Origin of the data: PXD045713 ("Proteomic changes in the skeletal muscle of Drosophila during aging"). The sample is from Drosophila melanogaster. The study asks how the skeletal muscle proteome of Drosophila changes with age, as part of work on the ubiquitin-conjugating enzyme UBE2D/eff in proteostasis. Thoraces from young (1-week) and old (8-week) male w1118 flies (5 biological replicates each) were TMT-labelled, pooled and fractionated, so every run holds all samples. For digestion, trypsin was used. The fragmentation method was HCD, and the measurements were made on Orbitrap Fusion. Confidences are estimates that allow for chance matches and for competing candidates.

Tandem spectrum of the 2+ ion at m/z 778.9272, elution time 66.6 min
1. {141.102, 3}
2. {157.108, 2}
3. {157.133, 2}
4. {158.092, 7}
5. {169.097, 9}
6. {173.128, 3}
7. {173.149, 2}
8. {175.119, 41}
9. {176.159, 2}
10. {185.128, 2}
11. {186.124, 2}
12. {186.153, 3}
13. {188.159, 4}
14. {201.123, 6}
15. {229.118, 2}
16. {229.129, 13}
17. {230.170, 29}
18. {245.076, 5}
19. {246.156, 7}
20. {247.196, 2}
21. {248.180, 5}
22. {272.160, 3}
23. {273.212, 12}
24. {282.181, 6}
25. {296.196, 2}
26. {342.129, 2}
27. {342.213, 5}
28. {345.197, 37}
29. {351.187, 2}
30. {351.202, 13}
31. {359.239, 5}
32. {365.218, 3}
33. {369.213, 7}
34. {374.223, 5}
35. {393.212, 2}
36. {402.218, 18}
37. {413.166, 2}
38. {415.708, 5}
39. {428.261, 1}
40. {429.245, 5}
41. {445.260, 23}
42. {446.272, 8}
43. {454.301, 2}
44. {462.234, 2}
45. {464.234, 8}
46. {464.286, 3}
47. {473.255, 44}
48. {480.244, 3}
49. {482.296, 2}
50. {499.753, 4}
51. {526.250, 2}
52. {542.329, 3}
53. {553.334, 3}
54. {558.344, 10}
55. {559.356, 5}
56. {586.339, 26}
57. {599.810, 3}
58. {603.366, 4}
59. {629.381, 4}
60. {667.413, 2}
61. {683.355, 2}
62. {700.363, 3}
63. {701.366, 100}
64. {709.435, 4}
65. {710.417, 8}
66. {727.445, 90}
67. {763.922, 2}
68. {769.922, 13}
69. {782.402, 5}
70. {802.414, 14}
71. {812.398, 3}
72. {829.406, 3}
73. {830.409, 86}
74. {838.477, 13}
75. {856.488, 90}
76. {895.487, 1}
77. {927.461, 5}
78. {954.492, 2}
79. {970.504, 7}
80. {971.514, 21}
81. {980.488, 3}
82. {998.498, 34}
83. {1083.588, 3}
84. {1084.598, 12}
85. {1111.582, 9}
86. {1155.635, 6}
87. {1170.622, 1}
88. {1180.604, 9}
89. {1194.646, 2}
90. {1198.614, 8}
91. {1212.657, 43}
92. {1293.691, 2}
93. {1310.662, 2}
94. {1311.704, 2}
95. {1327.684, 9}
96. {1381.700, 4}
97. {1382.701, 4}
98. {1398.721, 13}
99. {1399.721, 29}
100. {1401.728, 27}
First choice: (tmt)-DGAIDEPALSLAR, 0.99
Modifications: a TMT 6/10/11-plex tag on the N-terminus | Formula: C64[13C]4H114N17[15N]O23 | Share of listed intensity explained: 83% | Backbone bonds with an ion: 12 of 12 | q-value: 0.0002 | Organism: Drosophila melanogaster | Neutral mass: 1555.840 Da | Order not shown by the fragments: none
Assigned peaks: 175.119 [y1+], 246.156 [y2+], 359.239 [y3+], 446.272 [y4+], 559.356 [y5+], 727.445 [y7+], 856.488 [y8+], 971.514 [y9+], 1084.598 [y10+], 1155.635 [y11+], 1212.657 [y12+], 345.197 [b1+], 402.218 [b2+], 473.255 [b3+], 586.339 [b4+], 701.366 [b5+], 830.409 [b6+], 927.461 [b7+], 998.498 [b8+], 1111.582 [b9+], 1198.614 [b10+], 1311.704 [b11+], 157.108 [y1-H2O+], 158.092 [y1-NH3+], 229.129 [y2-NH3+], 342.213 [y3-NH3+], 428.261 [y4-H2O+], 429.245 [y4-NH3+], 542.329 [y5-NH3+], 709.435 [y7-H2O+], 710.417 [y7-NH3+], 838.477 [y8-H2O+], 954.492 [y9-NH3+], 1194.646 [y12-H2O+], 683.355 [b5-H2O+], 812.398 [b6-H2O+], 980.488 [b8-H2O+], 1180.604 [b10-H2O+], 1293.691 [b11-H2O+], 374.223 [a2+], 445.260 [a3+], 558.344 [a4+], 802.414 [a6+], 970.504 [a8+], 1083.588 [a9+], 1170.622 [a10+], 769.922 [parent-H2O++], 141.102 [internal PA-CO], 157.133 [internal AI-CO], 169.097 [internal PA], 173.128 [internal LS-CO], 185.128 [internal AI], 201.123 [internal LS], 229.118 [internal ID], 245.076 [internal DE], 272.160 [internal ALS], 282.181 [internal PAL], 342.129 [internal DEP], 369.213 [internal PALS], 413.166 [internal DEPA], 482.296 [internal PALSL], 553.334 [internal PALSLA], 230.170 [intact tag]